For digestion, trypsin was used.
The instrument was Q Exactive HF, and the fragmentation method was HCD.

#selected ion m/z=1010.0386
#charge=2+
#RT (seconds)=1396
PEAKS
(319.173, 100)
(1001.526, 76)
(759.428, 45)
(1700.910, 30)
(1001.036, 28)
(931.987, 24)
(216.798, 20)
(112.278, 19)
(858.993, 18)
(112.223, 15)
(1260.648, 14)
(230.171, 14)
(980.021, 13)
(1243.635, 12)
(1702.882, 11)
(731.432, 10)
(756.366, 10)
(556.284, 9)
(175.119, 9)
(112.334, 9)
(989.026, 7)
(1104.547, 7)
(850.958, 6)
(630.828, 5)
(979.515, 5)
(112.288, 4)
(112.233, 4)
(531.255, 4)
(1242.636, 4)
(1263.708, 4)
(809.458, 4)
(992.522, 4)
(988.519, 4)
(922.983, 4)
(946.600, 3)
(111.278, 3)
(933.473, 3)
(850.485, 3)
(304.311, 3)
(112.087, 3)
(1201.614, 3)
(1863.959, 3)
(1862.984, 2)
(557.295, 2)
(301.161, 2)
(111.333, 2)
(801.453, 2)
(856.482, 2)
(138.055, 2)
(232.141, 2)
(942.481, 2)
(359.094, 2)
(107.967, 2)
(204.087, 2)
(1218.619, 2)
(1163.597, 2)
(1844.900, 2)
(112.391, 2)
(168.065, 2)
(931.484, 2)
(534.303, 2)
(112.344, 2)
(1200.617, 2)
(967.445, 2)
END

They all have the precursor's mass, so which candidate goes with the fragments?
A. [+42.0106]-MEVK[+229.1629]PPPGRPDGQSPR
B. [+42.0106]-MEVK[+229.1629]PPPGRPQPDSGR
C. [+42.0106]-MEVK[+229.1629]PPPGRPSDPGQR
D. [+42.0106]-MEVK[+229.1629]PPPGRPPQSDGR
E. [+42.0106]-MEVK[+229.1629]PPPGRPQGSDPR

Answer: B
How many b and y ions does each candidate match? 11 for A, 16 for B, 11 for C, 12 for D and 12 for E.

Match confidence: confident, 99%
Matched peaks: 319.173 y3, 1001.526 precursor-NH3++, 759.428 b4, 1700.910 b13, 1001.036 precursor-H2O++, 858.993 y14++, 1260.648 y12, 230.171 cleaved tag, 731.432 a4, 756.366 y7, 175.119 y1, 850.958 b13++, 630.828 y12++, 531.255 y5, 1242.636 y12-H2O, 1263.708 b9, 809.458 y13++, 922.983 b15++, 850.485 y14-NH3++, 112.087 immonium R-NH3, 301.161 y3-H2O, 856.482 b5, 232.141 y2, 1163.597 y11